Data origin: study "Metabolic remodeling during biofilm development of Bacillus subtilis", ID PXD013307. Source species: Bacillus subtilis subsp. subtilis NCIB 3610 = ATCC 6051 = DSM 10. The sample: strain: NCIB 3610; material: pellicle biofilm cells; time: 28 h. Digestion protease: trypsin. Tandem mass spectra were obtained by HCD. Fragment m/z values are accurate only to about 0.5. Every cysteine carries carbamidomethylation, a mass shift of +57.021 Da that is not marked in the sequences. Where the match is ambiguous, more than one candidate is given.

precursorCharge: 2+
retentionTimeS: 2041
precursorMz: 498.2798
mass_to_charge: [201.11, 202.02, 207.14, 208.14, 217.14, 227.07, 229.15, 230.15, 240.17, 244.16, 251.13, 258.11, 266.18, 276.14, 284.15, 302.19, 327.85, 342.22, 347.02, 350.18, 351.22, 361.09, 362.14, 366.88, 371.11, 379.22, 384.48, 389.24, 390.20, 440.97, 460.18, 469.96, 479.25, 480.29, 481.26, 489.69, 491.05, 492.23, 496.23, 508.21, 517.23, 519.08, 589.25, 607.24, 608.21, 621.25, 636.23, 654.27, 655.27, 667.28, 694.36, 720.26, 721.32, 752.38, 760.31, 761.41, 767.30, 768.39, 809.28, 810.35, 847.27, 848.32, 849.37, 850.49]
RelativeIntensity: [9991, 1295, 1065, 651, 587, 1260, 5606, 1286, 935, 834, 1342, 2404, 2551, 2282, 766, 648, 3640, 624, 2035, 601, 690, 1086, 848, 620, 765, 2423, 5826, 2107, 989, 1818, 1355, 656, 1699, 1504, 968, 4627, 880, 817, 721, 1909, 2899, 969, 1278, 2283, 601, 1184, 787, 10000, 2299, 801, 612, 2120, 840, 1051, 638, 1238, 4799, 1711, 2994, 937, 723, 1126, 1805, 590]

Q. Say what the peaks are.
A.
m/z 276.14: y2
m/z 389.24: y3
m/z 517.23: y4
m/z 654.27: y5
m/z 327.85: y5²⁺
m/z 767.30: y6
m/z 384.48: y6²⁺
m/z 440.97: y7²⁺
m/z 229.15: b2
m/z 342.22: b3
m/z 479.25: b4
m/z 607.24: b5
m/z 720.26: b6
m/z 849.37: b7
m/z 258.11: y2-H2O
m/z 371.11: y3-H2O
m/z 636.23: y5-H2O
m/z 589.25: b5-H2O
m/z 201.11: a2
m/z 489.69: p-H2O²⁺
m/z 608.21: b5 M+1
m/z 655.27: y5 M+1
m/z 721.32: b6 M+1
m/z 768.39: y6 M+1
m/z 850.49: b7 M+1

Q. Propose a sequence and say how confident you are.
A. DLIHQLEK
Assignment confidence: 0.99

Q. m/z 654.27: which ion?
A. Ion y5 is the peak at m/z 654.27: the last 5 residues (HQLEK), charge 1+.

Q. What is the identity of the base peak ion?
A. The ion at m/z 654.27 is y5, corresponding to the last 5 residues (HQLEK), charge 1+.